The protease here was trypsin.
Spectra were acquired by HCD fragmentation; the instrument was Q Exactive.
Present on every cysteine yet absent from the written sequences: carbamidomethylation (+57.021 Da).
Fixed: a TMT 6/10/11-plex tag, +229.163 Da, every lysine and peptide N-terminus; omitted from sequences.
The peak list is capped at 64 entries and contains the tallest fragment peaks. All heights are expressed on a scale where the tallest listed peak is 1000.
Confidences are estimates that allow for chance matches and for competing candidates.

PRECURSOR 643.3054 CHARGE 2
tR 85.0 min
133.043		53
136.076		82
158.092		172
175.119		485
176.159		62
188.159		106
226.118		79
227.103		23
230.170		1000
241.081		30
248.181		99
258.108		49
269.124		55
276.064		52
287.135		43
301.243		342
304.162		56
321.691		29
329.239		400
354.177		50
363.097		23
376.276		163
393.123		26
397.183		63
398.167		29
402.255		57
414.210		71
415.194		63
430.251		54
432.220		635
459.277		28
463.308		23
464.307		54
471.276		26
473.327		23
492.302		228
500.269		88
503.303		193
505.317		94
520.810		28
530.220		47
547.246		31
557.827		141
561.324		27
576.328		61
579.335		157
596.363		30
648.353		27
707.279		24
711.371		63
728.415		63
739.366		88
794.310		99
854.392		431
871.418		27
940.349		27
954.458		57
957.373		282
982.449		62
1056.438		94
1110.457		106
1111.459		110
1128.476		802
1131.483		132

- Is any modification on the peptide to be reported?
  None to report.

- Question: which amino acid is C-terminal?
  Arginine, i.e. R.

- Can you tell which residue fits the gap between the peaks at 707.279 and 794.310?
  Measured gap 87.031 versus residue mass 87.032: a match to serine (S).

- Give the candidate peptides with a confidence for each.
  VYSCDQER (confident)

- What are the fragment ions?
  133.043 = imm(C(cam)), 136.076 = imm(Y), 158.092 = y_1-NH3, 175.119 = y_1, 230.170 = tag ion, 258.108 = QE internal, 276.064 = CD internal, 287.135 = y_2-NH3, 301.243 = a_1, 304.162 = y_2, 329.239 = b_1, 363.097 = SCD internal, 414.210 = y_3-H2O, 415.194 = y_3-NH3, 432.220 = y_3, 464.307 = a_2, 492.302 = b_2, 530.220 = y_4-NH3, 547.246 = y_4, 561.324 = b_3-H2O, 579.335 = b_3, 707.279 = y_5, 711.371 = a_4, 739.366 = b_4, 794.310 = y_6, 854.392 = b_5, 940.349 = y_7-NH3, 954.458 = a_6, 957.373 = y_7, 982.449 = b_6